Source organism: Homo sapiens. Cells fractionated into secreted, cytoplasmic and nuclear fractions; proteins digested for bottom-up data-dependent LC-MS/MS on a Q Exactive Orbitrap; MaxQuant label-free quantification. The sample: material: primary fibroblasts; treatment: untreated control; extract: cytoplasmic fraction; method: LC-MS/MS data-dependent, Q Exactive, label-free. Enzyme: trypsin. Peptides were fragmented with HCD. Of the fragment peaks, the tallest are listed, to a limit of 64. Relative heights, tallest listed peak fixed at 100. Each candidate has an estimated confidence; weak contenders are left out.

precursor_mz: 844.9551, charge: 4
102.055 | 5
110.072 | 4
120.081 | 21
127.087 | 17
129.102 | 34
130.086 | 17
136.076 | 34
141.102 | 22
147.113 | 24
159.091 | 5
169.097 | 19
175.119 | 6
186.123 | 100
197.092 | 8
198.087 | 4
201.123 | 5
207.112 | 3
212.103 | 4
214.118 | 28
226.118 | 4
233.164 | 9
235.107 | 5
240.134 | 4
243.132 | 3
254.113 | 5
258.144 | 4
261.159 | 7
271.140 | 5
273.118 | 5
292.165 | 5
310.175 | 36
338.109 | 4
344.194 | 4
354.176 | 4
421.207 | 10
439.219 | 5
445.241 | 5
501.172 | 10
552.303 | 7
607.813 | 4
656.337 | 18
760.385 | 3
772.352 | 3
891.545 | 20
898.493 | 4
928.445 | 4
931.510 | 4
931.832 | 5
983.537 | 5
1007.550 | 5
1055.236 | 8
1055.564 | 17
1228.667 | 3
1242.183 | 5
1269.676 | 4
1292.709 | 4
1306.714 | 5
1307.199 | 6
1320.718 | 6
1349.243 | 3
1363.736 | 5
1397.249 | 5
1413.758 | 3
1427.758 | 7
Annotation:
m/z 147.113: y1
m/z 310.175: y2
m/z 439.219: y3
m/z 552.303: y4
m/z 931.510: y24 3+
m/z 983.537: y26 3+
m/z 1055.236: y29 3+
m/z 214.118: b2
m/z 271.140: b3
m/z 1363.736: b26 2+
m/z 129.102: y1-H2O
m/z 130.086: y1-NH3
m/z 292.165: y2-H2O
m/z 421.207: y3-H2O
m/z 197.092: b2-NH3
m/z 254.113: b3-NH3
m/z 186.123: a2
m/z 201.123: int(VT)
m/z 240.134: int(GVT-H2O)
m/z 243.132: int(LE)
m/z 258.144: int(GVT)
m/z 273.118: int(GSAG)
m/z 102.055: imm(E)
m/z 120.081: imm(F)
m/z 136.076: imm(Y)
m/z 1055.564: y29 3+ iso1
Putative peptide: NVGSAGVTVVIVRDDLLGFALREC(cam)PSVLEYK [90%]
PTMs: carbamidomethylation on C24 | Calculated monoisotopic mass: 3375.7861 Da | Explained intensity: 62% | Bond coverage: 9 of 30 | Protein: Phosphoserine aminotransferase (PSAT1, Q9Y617) | Neutral mass: 3375.791 Da